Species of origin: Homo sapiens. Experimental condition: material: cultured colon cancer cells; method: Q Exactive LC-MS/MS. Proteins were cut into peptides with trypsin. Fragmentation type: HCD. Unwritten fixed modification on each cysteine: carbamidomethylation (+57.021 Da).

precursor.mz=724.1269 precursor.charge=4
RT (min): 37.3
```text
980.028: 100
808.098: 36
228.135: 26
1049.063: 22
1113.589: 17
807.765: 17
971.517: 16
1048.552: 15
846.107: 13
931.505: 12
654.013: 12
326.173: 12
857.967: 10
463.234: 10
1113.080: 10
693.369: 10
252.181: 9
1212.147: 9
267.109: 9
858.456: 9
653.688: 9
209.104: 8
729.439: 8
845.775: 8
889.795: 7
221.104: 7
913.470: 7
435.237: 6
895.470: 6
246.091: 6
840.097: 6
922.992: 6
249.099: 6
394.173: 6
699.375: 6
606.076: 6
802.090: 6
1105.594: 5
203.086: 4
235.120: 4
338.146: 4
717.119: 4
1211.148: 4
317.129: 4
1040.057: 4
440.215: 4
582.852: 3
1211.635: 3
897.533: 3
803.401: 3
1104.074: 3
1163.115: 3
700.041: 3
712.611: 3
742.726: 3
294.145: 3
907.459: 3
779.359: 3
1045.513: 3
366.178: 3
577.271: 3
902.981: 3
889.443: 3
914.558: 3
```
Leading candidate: GVAMNPVEHPFGGGNHQHIGKPSTIRR
Probability correct: 90%
Calculated monoisotopic mass: 2892.4678 Da; Mass error: +3.7 ppm; Protein match: Large ribosomal subunit protein uL2 (RPL8, P62917); Taxon: Homo sapiens; Neutral mass: 2892.478 Da
Assigned peaks:
* 203.086 = internal AM
* 228.135 = b3
* 235.120 = internal HP
* 246.091 = internal MN
* 249.099 = internal EH-H2O
* 267.109 = internal EH
* 317.129 = internal AMN
* 326.173 = internal PVE
* 366.178 = internal VEH
* 440.215 = internal NPVE
* 463.234 = internal PVEH
* 577.271 = b17+++
* 582.852 = y10++
* 653.688 = y18+++
* 699.375 = y19+++
* 729.439 = y6
* 807.765 = y22+++
* 808.098 = y22+++ isotope
* 845.775 = y23+++
* 846.107 = y23+++ isotope
* 857.967 = y16++
* 897.533 = y8-NH3
* 914.558 = y8
* 922.992 = y17-NH3++
* 931.505 = y17++
* 971.517 = y18-NH3++
* 980.028 = y18++
* 1040.057 = y19-NH3++
* 1048.552 = y19++
* 1049.063 = y19++ isotope
* 1104.074 = y20-H2O++
* 1113.080 = y20++
* 1113.589 = y20++ isotope
* 1211.148 = y22++